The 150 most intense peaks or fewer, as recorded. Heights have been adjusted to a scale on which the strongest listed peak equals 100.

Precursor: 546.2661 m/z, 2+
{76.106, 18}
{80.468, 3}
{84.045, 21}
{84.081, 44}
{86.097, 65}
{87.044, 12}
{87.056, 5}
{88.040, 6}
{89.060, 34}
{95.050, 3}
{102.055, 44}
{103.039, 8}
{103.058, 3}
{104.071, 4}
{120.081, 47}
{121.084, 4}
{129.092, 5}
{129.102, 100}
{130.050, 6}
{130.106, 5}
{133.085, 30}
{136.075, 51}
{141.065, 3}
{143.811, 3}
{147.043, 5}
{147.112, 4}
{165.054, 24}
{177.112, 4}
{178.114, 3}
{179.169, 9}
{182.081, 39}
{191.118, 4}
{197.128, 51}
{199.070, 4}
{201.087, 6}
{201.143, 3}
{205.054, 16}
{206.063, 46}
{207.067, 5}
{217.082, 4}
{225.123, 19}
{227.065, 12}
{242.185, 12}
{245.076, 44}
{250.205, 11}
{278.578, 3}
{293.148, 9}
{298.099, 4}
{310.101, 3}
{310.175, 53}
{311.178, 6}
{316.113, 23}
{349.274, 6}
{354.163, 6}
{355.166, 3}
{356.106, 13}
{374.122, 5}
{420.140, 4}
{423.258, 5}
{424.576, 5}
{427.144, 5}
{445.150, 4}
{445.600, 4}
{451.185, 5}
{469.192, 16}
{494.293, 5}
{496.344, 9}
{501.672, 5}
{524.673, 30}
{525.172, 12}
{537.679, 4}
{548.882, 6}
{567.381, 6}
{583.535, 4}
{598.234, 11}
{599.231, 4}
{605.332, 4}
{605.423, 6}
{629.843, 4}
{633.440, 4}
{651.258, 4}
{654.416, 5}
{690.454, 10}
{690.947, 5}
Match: [Gln->pyro-Glu]-QLEDEALKY
Confidence in the match: high
Mass error: -0.6 ppm | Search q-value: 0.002 | Protein match: F-box/LRR-repeat protein 20 (FBXL20, Q96IG2) | Residues: 207-215 | Order not shown by the fragments: Q1-L2
Ion assignments: 182.081 (y(1)); 310.175 (y(2)); 423.258 (y(3)); 494.293 (y(4)); 225.123 (b(2)); 354.163 (b(3)); 469.192 (b(4)); 598.234 (b(5)); 293.148 (y(2)-NH3); 605.332 (y(5)-H2O); 451.185 (b(4)-H2O); 651.258 (b(6)-H2O); 84.045 (a(1)); 197.128 (a(2)); 316.113 (internal-DEA); 84.081 (K-NH3 immonium); 86.097 (L/I immonium); 88.040 (D immonium); 102.055 (E immonium); 136.075 (Y immonium); 103.058 (E immonium+i); 311.178 (y(2)+i); 355.166 (b(3)+i)

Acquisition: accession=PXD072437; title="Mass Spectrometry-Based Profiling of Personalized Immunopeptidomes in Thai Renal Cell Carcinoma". The biological material was derived from Homo sapiens. Conditions of this sample: material: kidney tumour tissue; clinical group: renal cell carcinoma; extract: HLA class I immunopeptides (W6/32 immunoprecipitation); fraction: 3. The analysis was done without digesting the sample with a protease. Spectra were acquired on Q Exactive HF.